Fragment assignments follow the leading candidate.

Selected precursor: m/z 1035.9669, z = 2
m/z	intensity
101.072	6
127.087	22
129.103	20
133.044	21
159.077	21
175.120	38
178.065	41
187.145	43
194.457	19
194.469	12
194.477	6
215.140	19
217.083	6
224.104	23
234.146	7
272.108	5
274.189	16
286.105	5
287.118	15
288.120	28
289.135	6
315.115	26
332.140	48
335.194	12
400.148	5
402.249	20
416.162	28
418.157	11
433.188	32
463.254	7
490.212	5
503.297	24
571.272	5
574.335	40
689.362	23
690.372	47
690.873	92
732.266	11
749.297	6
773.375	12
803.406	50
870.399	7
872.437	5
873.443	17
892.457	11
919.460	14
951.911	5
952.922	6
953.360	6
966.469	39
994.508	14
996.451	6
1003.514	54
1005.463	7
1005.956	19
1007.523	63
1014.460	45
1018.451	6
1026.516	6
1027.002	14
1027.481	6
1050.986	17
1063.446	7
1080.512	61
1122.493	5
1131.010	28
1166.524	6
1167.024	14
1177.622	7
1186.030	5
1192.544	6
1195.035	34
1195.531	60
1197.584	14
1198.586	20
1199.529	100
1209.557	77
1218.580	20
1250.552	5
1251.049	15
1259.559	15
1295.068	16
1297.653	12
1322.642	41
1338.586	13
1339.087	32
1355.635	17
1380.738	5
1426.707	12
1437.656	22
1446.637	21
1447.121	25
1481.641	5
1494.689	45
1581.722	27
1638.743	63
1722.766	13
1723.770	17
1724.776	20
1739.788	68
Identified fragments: 175.120 [y1 +R] | 274.189 [y2 +V] | 402.249 [y3 +Q] | 503.297 [y4 +T] | 574.335 [y5 +A] | 689.362 [y6 +D] | 803.406 [y7 +N] | 966.469 [y8 +Y] | 1080.512 [y9 +N] | 1209.557 [y10 +E] | 1322.642 [y11 +I] | 1437.656 [y12 +D] | 1494.689 [y13 +G] | 1581.722 [y14 +S] | 1638.743 [y15 +G] | 1739.788 [y16 +T] | 870.399 [y16(2+)] | 332.140 [b2 +(carb)-C(cam)K] | 433.188 [b3 +T] | 490.212 [b4 +G] | 749.297 [b7 +SGD] | 1722.766 [y16-NH3] | 315.115 [b2-NH3] | 416.162 [b3-NH3] | 732.266 [b7-NH3] | 288.120 [internal-DAT] | 101.072 [imm(Q)] | 133.044 [imm(C(cam))] | 1723.770 [y16-NH3 13C] | 1724.776 [y16-NH3 13C2]
Top hit: (carb)-C(cam)KTGSGDIENYNDATQVR
Est. probability: 99%
Molecular formula: C82H131N27O34S | Theoretical neutral mass: 2069.9072 Da | Explained intensity: 42% | Cleavages seen: 16 of 17 | Order not fixed by the main ion series: C1-K2

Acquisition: Sampled organism(s): Homo sapiens. Sample details: material: saliva; clinical group: healthy. Digestion: trypsin. Note that fragmentation was by HCD.